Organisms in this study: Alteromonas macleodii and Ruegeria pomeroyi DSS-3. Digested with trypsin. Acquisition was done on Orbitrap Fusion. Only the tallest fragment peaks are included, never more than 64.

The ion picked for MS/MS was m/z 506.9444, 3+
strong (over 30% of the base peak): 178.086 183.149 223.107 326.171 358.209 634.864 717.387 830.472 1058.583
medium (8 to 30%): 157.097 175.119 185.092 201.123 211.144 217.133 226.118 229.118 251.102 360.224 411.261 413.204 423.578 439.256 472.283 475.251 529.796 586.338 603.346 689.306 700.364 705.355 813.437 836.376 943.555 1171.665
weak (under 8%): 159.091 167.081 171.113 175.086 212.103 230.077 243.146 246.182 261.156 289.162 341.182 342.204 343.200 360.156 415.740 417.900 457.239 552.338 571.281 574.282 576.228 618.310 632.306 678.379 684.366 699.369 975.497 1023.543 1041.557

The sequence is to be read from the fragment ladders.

From precursor m/z 506.9444 and charge 3+, the neutral mass comes to 1517.811 Da.

The y-ion series, read from the C-terminus, with a start of 19.018 (water plus a proton):
y2 246.182: +227.164 = a mass that would fit K + V
y3 360.224: +114.042 = N
y4 475.251: +115.027 = D
y5 603.346: +128.095 = K
y6 717.387: +114.041 = N
y7 830.472: +113.085 = L/I
y8 943.555: +113.083 = L/I
y9 1058.583: +115.028 = D
y10 1171.665: +113.082 = L/I
Gap from the last y ion to MH+: 347.15 = a gap, not read here

The steps fix <347.15>LDLLNKDN<227.164>, where a mass stands for residues that they leave open. Mass does not tell L from I, so L stands for either.

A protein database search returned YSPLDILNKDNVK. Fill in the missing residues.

347.15 Da is YSP, whose residues add up to 347.148.
227.164 Da is VK, whose residues add up to 227.163.
Peptide mass: 1517.809 Da (calculated).

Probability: 0.99
Fragment assignments: 246.182 = y2 | 360.224 = y3 | 475.251 = y4 | 603.346 = y5 | 717.387 = y6 | 830.472 = y7 | 415.740 = y7(2+) | 943.555 = y8 | 472.283 = y8(2+) | 1058.583 = y9 | 529.796 = y9(2+) | 1171.665 = y10 | 586.338 = y10(2+) | 634.864 = y11(2+) | 423.578 = y11(3+) | 678.379 = y12(2+) | 251.102 = b2 | 343.200 = y3-NH3 | 457.239 = y4-H2O | 700.364 = y6-NH3 | 1041.557 = y9-NH3 | 223.107 = a2 | 157.097 = int(SP-CO) | 167.081 = int(SP-H2O) | 183.149 = int(PL-CO) | 185.092 = int(SP) | 201.123 = int(LD-CO) | 211.144 = int(PL) | 229.118 = int(LD) | 230.077 = int(DN) | 243.146 = int(NK) | 326.171 = int(PLD) | 342.204 = int(LDI) | 413.204 = int(SPLD) | 439.256 = int(PLDI) | 552.338 = int(PLDIL)
Likely interfering peptide: LKFTVPFDTDPNK [z=3] - 261.156 = y2 | 358.209 = y3 | 574.282 = y5 | 689.306 = y6 | 836.376 = y7